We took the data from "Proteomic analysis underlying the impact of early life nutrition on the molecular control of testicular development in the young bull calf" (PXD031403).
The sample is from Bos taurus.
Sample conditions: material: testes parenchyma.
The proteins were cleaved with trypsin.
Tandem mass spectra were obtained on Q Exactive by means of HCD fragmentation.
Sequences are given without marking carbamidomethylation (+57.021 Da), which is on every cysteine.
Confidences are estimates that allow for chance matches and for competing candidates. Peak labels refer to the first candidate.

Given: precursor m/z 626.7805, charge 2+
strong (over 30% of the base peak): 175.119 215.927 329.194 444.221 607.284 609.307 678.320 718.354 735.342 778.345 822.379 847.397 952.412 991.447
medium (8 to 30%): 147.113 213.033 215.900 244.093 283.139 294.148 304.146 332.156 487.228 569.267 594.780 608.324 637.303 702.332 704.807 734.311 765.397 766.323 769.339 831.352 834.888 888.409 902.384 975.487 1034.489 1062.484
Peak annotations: 147.11 [y1+ +K], 294.15 [y2+ +M(ox)], 766.32 [y6+], 952.41 [y7+ +W], 569.27 [y9++ +GK], 487.23 [b4+], 702.33 [y6-CH4SO+], 888.41 [y7-CH4SO+], 1062.48 [y8-H2O+], 283.14 [b3-H2O+], 594.78 [precursor-CH4SO++]
Sequences that fit:
#1 DGKWEVDEM(ox)K (99%)
Modifications: oxidation on M9 | Theoretical neutral mass: 1251.5442 Da | Mass error: +1.8 ppm | Share of listed intensity explained: 22% | Backbone bonds with an ion: 5 of 9 | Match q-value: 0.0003 | Source protein: Calnexin (CANX, A7Z066) | Precursor neutral mass: 1251.546 Da | Termini: one end was not made by the enzyme | Stretches of unproven order: G2-K3, E5-E8